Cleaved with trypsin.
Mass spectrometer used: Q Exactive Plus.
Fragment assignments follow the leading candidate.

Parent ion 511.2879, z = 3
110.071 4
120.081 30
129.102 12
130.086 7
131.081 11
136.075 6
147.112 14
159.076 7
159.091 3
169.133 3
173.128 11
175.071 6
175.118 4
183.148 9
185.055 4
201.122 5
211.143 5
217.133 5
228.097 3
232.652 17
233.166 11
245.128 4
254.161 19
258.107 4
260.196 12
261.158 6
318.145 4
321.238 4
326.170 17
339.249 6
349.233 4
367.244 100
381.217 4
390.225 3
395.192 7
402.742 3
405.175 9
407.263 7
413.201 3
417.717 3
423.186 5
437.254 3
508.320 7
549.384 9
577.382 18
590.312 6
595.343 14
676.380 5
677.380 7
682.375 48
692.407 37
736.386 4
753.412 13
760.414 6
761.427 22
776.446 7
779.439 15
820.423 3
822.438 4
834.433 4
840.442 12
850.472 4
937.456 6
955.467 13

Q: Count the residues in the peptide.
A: The peptide has 14 residues.

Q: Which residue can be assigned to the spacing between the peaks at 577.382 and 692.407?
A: Measured gap 115.025 versus residue mass 115.027: a match to aspartate (D).

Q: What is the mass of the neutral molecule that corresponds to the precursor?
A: The value is 1530.842 Da, the product of (m/z − 1.00728) and 3.

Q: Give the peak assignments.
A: 367.244: b3, 682.375: y6, 692.407: b6, 120.081: Imm-F, 761.427: b7-H2O, 254.161: b2, 577.382: b5, 326.170: int(PLD), 232.652: b4++, 779.439: b7, 595.343: y5, 147.112: y1, 753.412: y7, 955.467: y9, 840.442: y8, 129.102: y1-H2O, 260.196: y2, 233.166: int(FI-CO), 131.081: int(SA-CO), 549.384: a5, 183.148: int(PI-CO), 130.086: y1-NH3, 407.263: y3, 159.076: int(SA), 175.071: int(SS), 937.456: y9-H2O, 339.249: a3, 261.158: int(FI), 423.186: int(SSTF), 211.143: int(PI), 850.472: b8, 822.438: y8-H2O, 349.233: b3-H2O, 736.386: y7-NH3, 381.217: b7-H2O++, 175.118: b3-H2O++, 413.201: int(PLDS), 390.225: b7++

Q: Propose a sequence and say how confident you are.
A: RPIPLDSASSTFIK [0.99]

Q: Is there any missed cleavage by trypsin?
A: None.

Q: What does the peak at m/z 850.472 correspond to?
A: The peak at m/z 850.472 comes from b8, that is, the first 8 residues (RPIPLDSA), charge 1+.

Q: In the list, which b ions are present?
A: b2, b3, b4, b5, b6, b7 and b8.

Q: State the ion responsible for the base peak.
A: Assignment for m/z 367.244: b3, i.e. the first 3 residues (RPI), charge 1+.